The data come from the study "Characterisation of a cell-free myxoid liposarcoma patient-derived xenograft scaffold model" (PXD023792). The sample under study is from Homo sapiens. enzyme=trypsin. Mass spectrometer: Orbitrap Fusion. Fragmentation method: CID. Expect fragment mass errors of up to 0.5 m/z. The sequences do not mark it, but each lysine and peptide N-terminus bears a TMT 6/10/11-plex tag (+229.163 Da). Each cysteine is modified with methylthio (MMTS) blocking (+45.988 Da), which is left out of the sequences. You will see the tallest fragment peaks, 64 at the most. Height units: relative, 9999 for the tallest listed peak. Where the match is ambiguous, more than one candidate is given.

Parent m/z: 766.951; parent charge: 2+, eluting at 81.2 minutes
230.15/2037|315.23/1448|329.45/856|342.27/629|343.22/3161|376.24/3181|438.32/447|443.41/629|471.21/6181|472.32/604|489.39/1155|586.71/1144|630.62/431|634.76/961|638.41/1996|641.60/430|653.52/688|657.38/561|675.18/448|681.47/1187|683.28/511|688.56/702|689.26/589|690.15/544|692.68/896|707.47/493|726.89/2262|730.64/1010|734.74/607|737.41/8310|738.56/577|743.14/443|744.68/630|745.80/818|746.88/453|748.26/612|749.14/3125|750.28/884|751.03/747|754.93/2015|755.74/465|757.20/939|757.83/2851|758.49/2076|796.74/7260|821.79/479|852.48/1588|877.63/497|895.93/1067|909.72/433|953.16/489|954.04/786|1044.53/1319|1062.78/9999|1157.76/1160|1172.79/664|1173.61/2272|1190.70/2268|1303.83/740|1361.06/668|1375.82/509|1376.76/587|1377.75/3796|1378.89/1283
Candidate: IQPLDVCIK (confidence 0.99)
Explained intensity: 59%
Backbone bonds with an ion: 7 of 8
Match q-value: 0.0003
Protein match: Pogo transposable element with ZNF domain (POGZ, Q7Z3K3)
Location: 1261-1269
Observed mass: 1531.887 Da
Order not fixed by the main ion series: P3-L4
Explained peaks:
* 315.23 = a1
* 343.22 = b1
* 376.24 = y1
* 443.41 = a2
* 471.21 = b2
* 489.39 = y2
* 638.41 = y3
* 653.52 = a4
* 681.47 = b4
* 737.41 = y4
* 738.56 = y4 isotope
* 757.83 = parent-H2O²⁺
* 796.74 = b5
* 852.48 = y5
* 877.63 = b6-H2O
* 1044.53 = b7
* 1062.78 = y7
* 1157.76 = b8
* 1172.79 = y8-H2O
* 1173.61 = y8-NH3
* 1190.70 = y8